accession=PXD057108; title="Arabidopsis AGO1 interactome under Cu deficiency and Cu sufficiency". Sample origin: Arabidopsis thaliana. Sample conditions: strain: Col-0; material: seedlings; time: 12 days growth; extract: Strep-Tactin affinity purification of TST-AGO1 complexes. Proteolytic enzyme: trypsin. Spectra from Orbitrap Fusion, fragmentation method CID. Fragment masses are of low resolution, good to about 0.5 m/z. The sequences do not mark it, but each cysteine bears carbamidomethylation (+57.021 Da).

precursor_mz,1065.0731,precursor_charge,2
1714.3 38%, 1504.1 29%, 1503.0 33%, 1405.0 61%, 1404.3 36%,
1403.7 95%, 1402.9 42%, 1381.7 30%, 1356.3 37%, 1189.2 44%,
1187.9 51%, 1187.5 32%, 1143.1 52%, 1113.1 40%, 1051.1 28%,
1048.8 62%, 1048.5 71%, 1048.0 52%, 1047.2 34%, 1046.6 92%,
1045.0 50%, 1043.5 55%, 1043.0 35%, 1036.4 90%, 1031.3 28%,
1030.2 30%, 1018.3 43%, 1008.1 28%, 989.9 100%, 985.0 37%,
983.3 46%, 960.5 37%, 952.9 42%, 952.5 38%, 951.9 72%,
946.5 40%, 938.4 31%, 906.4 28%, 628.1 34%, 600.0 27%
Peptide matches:
1) DGNDLLVSQEITLLEALTGK	60%
2) something else	40%
Observed mass: 2128.132 Da
Fragment ions: y11 at 1187.9 | y13 at 1402.9 | b6 at 628.1